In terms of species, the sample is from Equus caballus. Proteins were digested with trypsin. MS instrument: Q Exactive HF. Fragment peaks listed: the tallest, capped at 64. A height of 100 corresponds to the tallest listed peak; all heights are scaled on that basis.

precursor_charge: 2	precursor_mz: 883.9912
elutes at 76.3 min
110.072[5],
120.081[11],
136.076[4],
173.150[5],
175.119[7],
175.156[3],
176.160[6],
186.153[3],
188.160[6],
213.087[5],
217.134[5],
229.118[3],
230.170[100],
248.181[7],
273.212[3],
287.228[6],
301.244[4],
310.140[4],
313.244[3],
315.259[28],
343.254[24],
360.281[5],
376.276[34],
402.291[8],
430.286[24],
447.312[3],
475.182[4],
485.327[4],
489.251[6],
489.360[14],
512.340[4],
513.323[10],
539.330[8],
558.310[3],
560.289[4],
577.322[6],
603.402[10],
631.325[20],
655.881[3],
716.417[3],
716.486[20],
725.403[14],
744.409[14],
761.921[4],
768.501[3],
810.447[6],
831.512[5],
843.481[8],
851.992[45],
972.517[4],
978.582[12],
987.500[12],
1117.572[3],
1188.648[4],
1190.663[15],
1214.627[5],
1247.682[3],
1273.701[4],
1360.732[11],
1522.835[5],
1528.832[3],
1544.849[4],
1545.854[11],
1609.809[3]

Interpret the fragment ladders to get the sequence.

Neutral precursor mass: 1765.968 Da, from m/z 883.9912 at charge 2+.

Starting from water plus a proton (19.018), the y series reads from the C-terminus:
y1 376.276: +357.258 = K(+229.16)
y2 489.360: +113.084 = L/I
y3 603.402: +114.042 = N
y4 716.486: +113.084 = L/I
y5 831.512: +115.026 = D
y6 978.582: +147.070 = F
y8 1190.663: +212.081 = a gap that fits D + P (order open)
Interval from the last y ion to the full peptide (MH+): 576.31 = an open gap

b ladder from the N-terminus, baseline proton = 1.007:
b1 343.254: +342.247 = L/I with the terminal +229.16
b2 430.286: +87.032 = S
b3 577.322: +147.036 = M(+15.99)

These steps get as far as [TMT6plex]-LSM[Oxidation][212.081 Da]FDLNLK[TMT6plex], leaving the gaps open. L = Leu or Ile.

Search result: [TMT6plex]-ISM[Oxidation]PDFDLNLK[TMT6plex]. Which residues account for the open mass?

The gap of 212.081 is PD, calculated 212.080.
Whole peptide: calculated 1765.969 Da, measured 1765.968.

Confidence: 0.99
Fragment annotation: 120.08 (imm F); 230.17 (intact tag); 315.26 (a1); 343.25 (b1); 376.28 (y1); 402.29 (a2); 430.29 (b2); 475.18 (int. PDFD); 489.36 (y2); 513.32 (b3-CH4SO); 577.32 (b3); 603.40 (y3); 716.49 (y4); 725.40 (b5-CH4SO); 831.51 (y5); 851.99 (parent-CH4SO++); 978.58 (y6); 987.50 (b7-CH4SO); 1190.66 (y8); 1214.63 (b9-CH4SO); 1273.70 (y9-CH4SO); 1360.73 (y10-CH4SO)